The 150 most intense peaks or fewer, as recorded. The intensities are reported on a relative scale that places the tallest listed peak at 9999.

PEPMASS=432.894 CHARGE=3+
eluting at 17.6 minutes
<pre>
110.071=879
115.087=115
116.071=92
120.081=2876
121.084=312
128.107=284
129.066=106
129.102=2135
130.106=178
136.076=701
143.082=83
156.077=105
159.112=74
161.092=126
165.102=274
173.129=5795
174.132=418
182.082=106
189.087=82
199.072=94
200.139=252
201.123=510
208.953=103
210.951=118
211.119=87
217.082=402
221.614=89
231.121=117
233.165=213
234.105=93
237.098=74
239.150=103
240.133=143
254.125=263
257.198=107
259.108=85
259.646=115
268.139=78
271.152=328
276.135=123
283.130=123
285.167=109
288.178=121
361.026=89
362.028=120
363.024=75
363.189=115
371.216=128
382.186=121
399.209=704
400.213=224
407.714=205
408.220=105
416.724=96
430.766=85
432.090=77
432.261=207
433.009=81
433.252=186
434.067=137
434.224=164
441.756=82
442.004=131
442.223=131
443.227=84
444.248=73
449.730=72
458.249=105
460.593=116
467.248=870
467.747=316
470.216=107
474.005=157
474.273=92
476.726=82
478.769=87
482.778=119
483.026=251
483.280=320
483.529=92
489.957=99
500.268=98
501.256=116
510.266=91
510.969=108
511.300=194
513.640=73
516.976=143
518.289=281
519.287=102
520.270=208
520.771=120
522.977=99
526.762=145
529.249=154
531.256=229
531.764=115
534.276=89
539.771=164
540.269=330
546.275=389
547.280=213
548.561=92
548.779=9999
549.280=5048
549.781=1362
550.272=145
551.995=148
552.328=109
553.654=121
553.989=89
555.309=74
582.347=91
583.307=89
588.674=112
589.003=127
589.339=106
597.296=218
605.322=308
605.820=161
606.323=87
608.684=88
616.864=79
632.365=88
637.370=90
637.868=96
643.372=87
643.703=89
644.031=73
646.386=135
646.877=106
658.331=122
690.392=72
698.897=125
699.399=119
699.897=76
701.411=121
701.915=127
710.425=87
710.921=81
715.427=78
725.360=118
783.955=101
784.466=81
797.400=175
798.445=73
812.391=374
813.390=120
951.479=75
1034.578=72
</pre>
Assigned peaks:
- int. GA, 129.066
- immonium Y, 136.076
- a2, 173.129
- a2 isotope, 174.132
- y1, 182.082
- b2, 201.123
- b3-H2O, 240.133
- y2, 283.130
- int. GAR, 285.167
- y4, 510.266
- y9 2+, 520.270
- y9 2+ isotope, 520.771
- y10-H2O 2+, 539.771
- y10-NH3 2+, 540.269
- y10 2+, 548.779
- y10 2+ isotope, 549.280
- y10 2+ 2nd isotope, 549.781
- y5, 597.296
- y11 2+, 605.322
- y11 2+ isotope, 605.820
- y11 2+ 2nd isotope, 606.323
- y6, 725.360
- y7, 812.391
- y7 isotope, 813.390
Proposed sequence: SIGARSQSARTY [99%]
Modifications: none | Protein match: Proteasome subunit alpha type-1 (PSMA1, P25786) | Residues: 160-171

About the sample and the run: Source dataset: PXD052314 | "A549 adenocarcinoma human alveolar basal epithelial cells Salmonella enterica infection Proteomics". Organisms in this study: Escherichia coli and Homo sapiens. The peptides under study were measured in the absence of a protease digestion step. The instrument in this experiment was Orbitrap Exploris 480; ions were fragmented by HCD.